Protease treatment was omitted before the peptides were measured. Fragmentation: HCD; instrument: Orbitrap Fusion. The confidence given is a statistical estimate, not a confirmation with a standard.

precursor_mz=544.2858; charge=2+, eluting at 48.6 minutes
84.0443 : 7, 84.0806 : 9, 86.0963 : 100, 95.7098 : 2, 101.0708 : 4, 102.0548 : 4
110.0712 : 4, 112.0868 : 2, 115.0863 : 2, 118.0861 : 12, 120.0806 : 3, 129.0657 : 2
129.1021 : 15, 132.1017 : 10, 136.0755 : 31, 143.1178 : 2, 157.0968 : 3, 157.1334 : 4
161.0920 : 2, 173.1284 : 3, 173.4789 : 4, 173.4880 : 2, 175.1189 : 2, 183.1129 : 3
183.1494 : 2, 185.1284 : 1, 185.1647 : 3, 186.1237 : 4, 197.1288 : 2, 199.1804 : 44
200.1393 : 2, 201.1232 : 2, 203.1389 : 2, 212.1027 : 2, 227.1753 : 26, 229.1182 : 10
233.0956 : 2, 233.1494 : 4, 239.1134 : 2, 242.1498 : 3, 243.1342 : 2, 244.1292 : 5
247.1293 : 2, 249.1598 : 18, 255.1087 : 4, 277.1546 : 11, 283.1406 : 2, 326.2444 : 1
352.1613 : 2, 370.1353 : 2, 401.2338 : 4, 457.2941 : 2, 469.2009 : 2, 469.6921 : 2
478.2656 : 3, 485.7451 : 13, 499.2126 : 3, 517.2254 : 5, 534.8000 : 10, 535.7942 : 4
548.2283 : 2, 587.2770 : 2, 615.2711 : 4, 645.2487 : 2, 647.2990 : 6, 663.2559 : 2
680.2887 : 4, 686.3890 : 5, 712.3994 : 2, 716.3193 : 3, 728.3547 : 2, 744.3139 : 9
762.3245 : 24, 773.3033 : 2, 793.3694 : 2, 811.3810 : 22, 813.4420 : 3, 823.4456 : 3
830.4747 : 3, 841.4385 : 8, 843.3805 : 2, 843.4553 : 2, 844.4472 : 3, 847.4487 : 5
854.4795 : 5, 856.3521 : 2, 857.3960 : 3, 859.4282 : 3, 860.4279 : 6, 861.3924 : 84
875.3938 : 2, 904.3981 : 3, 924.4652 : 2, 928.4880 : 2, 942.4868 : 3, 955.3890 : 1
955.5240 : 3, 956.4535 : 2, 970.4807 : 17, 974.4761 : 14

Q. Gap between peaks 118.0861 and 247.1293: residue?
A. The residue matching the gap of 129.0432 is glutamate (E), residue mass 129.0426.

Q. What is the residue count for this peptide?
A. 9 amino acid residues.

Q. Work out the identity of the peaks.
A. 84.0443: imm E-H2O, 86.0963: imm L/I, 102.0548: imm E, 112.0868: imm R-NH3, 118.0861: y1, 199.1804: a2, 227.1753: b2, 229.1182: y2-H2O, 247.1293: y2, 326.2444: b3, 485.7451: b8^2, 647.2990: y5, 712.3994: b6, 744.3139: y6-H2O, 762.3245: y6, 813.4420: a7, 841.4385: b7, 843.3805: y7-H2O, 861.3924: y7, 942.4868: a8, 970.4807: b8, 974.4761: y8

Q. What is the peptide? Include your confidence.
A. LLVDRDEEV
Reliability: firm, 99%

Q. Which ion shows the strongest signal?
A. That peak, m/z 86.0963, is imm L/I: the immonium ion of leucine or isoleucine.

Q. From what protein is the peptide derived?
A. Ethanolamine kinase 1 (ETNK1, Q9HBU6), residues 175 to 183.

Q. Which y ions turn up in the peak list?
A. y1, y2, y5, y6, y7 and y8.

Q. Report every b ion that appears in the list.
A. b2, b3, b6, b7 and b8.